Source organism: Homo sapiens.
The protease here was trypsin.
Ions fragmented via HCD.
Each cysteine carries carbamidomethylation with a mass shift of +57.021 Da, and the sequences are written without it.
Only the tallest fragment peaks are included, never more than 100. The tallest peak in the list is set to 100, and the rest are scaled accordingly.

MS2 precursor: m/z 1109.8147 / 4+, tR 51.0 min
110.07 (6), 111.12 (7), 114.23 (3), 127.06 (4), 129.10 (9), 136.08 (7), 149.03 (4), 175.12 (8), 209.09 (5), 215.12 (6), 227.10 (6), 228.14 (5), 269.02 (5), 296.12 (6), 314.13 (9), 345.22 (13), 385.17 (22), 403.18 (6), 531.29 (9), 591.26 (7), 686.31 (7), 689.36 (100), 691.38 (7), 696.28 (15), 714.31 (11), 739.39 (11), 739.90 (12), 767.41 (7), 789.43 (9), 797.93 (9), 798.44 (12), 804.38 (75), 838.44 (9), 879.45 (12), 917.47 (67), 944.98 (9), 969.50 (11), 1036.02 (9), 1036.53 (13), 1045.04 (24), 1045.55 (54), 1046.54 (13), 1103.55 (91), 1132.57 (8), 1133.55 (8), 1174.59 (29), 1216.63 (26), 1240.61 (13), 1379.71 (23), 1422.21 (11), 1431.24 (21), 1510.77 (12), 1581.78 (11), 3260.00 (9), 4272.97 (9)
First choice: [+42.0106]-TTSASSHLNKGIKQVYMSLPQGEKVQAMYIWIDGTGEGLR
How sure: 90%
Alternative assignments: none
Mods: acetylation on the N-terminus; Monoisotopic mass: 4435.2304 Da; Share of listed intensity explained: 68%; Source protein: Glutamine synthetase (GLUL, P15104); Taxon: Homo sapiens; Precursor neutral mass: 4435.230 Da; Order not shown by the fragments: T1-A4, S5-H7, L8-V15, S18-L19, P20-Q26, A27-M28, G34-T35, G36-E37, G38-L39
Annotated peaks:
imm. H: 110.07
imm. Y: 136.08
y1: 175.12
b2-H2O: 227.10
int. LN: 228.14
b3-H2O: 314.13
y3: 345.22
b4-H2O: 385.17
b4: 403.18
y5: 531.29
a7: 686.31
y7: 689.36
b7: 714.31
b14-H2O²⁺: 739.39
b14-H2O²⁺ 13C: 739.90
b15²⁺: 797.93
y8: 804.38
b16²⁺: 879.45
y9: 917.47
b17²⁺: 944.98
b19-NH3²⁺: 1036.53
b19²⁺: 1045.04
y10: 1103.55
y21²⁺: 1174.59
y11: 1216.63
y12: 1379.71
y14: 1581.78